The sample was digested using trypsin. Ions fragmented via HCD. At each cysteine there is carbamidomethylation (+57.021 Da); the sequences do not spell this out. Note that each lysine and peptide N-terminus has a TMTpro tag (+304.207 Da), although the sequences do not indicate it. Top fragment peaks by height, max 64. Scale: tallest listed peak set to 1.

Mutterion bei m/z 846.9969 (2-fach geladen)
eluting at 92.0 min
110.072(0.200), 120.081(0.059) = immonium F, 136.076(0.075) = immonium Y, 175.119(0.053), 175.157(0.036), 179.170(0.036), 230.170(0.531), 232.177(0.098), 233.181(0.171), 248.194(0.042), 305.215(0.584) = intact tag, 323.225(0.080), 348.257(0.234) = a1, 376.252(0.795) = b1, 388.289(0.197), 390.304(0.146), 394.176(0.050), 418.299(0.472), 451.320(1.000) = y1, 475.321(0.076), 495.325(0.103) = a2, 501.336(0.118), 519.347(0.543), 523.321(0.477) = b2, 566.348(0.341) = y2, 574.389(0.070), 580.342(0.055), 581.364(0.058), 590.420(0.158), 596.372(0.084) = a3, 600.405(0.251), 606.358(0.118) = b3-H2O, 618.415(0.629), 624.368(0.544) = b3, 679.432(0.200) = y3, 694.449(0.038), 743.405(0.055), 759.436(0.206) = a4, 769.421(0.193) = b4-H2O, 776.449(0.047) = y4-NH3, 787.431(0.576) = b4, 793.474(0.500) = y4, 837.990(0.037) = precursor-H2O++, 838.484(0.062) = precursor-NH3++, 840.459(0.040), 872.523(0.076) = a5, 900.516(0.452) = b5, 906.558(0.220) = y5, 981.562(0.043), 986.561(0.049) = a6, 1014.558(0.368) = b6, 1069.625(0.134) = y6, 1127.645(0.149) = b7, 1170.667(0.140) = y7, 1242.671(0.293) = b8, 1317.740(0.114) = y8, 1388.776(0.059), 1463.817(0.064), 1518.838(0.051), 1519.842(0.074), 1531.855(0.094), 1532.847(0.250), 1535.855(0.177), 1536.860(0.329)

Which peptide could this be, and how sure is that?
{"AFTYINLDK": "99%"}

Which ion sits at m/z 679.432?
The signal at m/z 679.432 corresponds to y3, namely the last 3 residues (LDK), charge 1+.

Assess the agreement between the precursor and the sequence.
Expected m/z 846.9945; deviation +2.9 ppm.